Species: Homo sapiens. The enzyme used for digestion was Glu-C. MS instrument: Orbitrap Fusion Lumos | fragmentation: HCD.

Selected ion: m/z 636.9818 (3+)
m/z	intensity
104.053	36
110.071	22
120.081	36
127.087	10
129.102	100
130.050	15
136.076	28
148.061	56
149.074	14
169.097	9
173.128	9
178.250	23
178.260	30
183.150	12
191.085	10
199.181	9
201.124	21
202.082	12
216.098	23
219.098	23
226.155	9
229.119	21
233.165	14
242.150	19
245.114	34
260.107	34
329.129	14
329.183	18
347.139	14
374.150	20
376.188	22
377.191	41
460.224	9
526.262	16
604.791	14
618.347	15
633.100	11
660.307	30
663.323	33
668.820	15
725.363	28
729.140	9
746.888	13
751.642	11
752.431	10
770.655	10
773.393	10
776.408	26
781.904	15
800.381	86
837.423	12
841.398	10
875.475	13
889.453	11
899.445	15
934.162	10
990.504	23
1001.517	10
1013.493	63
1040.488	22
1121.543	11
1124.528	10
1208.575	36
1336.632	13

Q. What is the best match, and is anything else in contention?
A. MSQLLQSMDVLHRTYS (0.99)

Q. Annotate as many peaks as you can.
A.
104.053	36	M immonium
110.071	22	H immonium
120.081	36	?
127.087	10	?
129.102	100	?
130.050	15	?
136.076	28	Y immonium
148.061	56	?
149.074	14	?
169.097	9	?
173.128	9	?
178.250	23	?
178.260	30	?
183.150	12	?
191.085	10	a2
199.181	9	?
201.124	21	?
202.082	12	?
216.098	23	?
219.098	23	?
226.155	9	?
229.119	21	?
233.165	14	?
242.150	19	?
245.114	34	?
260.107	34	?
329.129	14	b3-H2O
329.183	18	internal SQL
347.139	14	b3
374.150	20	?
376.188	22	?
377.191	41	?
460.224	9	b4
526.262	16	y4
604.791	14	y10++
618.347	15	?
633.100	11	?
660.307	30	y11-NH3++
663.323	33	y5
668.820	15	y11++
725.363	28	y12++
729.140	9	?
746.888	13	?
751.642	11	?
752.431	10	?
770.655	10	?
773.393	10	y13-NH3++
776.408	26	y6
781.904	15	y13++
800.381	86	?
837.423	12	y14-NH3++
841.398	10	?
875.475	13	y7
889.453	11	y15++
899.445	15	?
934.162	10	?
990.504	23	y8
1001.517	10	?
1013.493	63	?
1040.488	22	?
1121.543	11	y9
1124.528	10	?
1208.575	36	y10
1336.632	13	y11

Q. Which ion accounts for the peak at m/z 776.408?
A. The ion at m/z 776.408 is y6, corresponding to the last 6 residues (LHRTYS), charge 1+.